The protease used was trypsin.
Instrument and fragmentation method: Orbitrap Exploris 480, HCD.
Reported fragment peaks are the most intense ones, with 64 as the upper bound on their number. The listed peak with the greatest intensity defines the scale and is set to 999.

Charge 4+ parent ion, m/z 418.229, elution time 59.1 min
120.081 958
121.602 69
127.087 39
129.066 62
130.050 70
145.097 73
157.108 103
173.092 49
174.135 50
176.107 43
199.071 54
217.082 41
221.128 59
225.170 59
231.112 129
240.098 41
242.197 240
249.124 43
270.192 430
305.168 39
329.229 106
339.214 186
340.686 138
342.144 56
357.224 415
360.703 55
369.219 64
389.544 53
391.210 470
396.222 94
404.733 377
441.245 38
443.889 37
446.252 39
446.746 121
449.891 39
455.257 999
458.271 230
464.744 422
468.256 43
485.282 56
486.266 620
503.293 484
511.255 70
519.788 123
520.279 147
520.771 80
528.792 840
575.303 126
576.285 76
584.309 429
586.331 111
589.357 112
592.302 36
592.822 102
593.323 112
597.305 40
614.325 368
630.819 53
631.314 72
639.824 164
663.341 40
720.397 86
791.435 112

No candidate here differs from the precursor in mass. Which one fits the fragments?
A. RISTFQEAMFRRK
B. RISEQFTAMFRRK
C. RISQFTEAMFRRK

RISEQFTAMFRRK, candidate B. Count of matched b and y ions: 5 for A, 9 for B and 7 for C.

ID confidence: 0.99
Fragment matches:
120.081,imm. F
127.087,b2-NH3++
145.097,TA-CO internal
173.092,TA internal
199.071,SE-H2O internal
217.082,SE internal
221.128,FT-CO internal
231.112,FT-H2O internal
242.197,a2
249.124,FT internal
270.192,b2
329.229,a3
339.214,b3-H2O
357.224,b3
360.703,y5-NH3++
369.219,y5++
396.222,y6-NH3++
404.733,y6++
446.252,y7-H2O++
446.746,y7-NH3++
455.257,y7++
458.271,a4
468.256,b4-H2O
486.266,b4
519.788,y8-H2O++
520.279,y8-NH3++
528.792,y8++
584.309,y9-NH3++
586.331,a5
589.357,y4-NH3
592.822,y9++
593.323,y9++ isotope
597.305,b5-NH3
614.325,b5
720.397,y5-NH3
791.435,y6-NH3